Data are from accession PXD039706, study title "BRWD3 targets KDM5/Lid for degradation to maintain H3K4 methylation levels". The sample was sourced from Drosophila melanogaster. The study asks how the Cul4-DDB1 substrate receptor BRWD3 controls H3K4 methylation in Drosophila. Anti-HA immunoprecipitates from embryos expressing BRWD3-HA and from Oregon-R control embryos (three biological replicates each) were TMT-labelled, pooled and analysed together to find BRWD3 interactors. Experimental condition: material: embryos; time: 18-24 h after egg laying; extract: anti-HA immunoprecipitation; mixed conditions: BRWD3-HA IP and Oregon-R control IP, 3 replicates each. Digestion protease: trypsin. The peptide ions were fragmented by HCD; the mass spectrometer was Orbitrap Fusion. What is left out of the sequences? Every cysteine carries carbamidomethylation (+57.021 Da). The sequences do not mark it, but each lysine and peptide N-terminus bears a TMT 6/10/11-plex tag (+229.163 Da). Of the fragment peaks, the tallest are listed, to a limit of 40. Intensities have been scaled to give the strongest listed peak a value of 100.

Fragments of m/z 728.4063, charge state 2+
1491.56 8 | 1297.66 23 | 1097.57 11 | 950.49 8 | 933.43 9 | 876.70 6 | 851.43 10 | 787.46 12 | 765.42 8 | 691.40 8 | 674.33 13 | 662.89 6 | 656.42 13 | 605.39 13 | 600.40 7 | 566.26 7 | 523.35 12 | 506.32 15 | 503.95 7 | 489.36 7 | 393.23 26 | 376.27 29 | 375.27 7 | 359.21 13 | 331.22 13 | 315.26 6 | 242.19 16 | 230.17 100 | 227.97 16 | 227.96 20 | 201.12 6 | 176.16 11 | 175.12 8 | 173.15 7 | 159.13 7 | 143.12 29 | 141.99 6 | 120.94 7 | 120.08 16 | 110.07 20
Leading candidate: YIVCWEK
Match confidence: 98%
Other candidates: -
PTMs: only the fixed ones
Calculated monoisotopic mass: 1454.7998 Da
Error: -1.2 ppm
Bond coverage: 5 of 6
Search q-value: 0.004
Protein match: Tequila, isoform G (teq, Q9VSU2)
Species: Drosophila melanogaster
Identified fragments:
230.17	intact tag
376.27	y1+
393.23	b1+
506.32	b2+
605.39	b3+
691.40	y3+
765.42	b4+
851.43	y4+
950.49	y5+